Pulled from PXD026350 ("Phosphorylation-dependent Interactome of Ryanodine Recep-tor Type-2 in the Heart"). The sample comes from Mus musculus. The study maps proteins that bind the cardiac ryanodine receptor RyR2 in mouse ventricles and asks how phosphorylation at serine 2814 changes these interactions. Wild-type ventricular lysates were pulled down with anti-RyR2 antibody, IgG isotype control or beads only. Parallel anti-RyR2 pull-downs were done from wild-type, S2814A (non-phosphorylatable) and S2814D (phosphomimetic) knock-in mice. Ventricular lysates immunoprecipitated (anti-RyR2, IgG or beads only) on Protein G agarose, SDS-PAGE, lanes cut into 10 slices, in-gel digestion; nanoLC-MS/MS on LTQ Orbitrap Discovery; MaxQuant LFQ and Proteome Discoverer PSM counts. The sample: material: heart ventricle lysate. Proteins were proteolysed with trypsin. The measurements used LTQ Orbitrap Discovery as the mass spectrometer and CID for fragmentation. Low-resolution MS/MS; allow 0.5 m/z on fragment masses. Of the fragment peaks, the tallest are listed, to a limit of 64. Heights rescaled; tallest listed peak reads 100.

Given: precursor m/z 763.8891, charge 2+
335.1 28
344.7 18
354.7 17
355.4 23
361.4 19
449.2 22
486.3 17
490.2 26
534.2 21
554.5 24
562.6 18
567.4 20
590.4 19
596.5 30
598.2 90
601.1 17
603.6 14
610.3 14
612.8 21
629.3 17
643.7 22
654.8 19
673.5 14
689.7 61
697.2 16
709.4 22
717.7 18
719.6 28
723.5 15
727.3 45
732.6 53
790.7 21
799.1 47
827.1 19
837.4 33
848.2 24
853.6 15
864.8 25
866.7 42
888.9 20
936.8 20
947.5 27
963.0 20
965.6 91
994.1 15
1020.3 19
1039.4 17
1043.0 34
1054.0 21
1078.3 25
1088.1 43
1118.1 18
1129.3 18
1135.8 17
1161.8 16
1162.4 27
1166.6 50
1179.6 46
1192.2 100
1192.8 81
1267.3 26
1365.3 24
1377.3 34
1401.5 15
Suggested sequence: [Carbamidomethyl]-NYNLQM[Oxidation]SLETLK
How sure: 0.40
Not ruled out: n/a
Observed mass: 1525.764 Da
Ion assignments:
361.4 y3
490.2 y4
603.6 y5
837.4 y7
965.6 y8
1078.3 y9
1192.8 y10
335.1 b2
449.2 b3
1166.6 b9
947.5 y8-H2O
534.2 a4
673.5 b5-NH3 or y6-NH3